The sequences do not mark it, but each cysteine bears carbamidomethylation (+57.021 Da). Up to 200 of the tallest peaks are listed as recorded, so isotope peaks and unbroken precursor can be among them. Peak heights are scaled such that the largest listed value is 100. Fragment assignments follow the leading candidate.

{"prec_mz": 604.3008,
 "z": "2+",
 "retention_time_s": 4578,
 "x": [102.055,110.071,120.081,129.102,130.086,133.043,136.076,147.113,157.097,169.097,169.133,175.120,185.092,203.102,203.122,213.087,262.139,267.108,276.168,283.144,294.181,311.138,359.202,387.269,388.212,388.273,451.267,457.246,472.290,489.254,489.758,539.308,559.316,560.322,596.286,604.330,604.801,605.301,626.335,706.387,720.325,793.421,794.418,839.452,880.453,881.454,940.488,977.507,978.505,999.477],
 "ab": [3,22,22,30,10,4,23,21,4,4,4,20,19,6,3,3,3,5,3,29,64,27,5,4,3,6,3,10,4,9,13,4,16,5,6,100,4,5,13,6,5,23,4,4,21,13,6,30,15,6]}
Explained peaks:
- y1+, 175.120
- y3+, 359.202
- y4+, 472.290
- y5+, 559.316
- y6+, 706.387
- y7+, 793.421
- y8+, 880.453
- y9+, 977.507
- y9++, 489.254
- y7-H2O++, 388.212
- b2-H2O+, 213.087
- a1+, 102.055
- a2+, 203.102
- immonium F, 120.081
- y5+ iso1, 560.322
- y7+ iso1, 794.418
- y8+ iso1, 881.454
- y9+ iso1, 978.505
Proposed sequence: ETPSSFSLSPR
Posterior probability: 99%
Mods: none
Molecular formula: C52H82N14O19
Precursor mass error: -0.8 ppm
Bond coverage: 8 of 10
Measured neutral mass: 1206.587 Da
Stretches of unproven order: E1-T2, S9-P10

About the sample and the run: The protease here was trypsin. Data acquired on Q Exactive.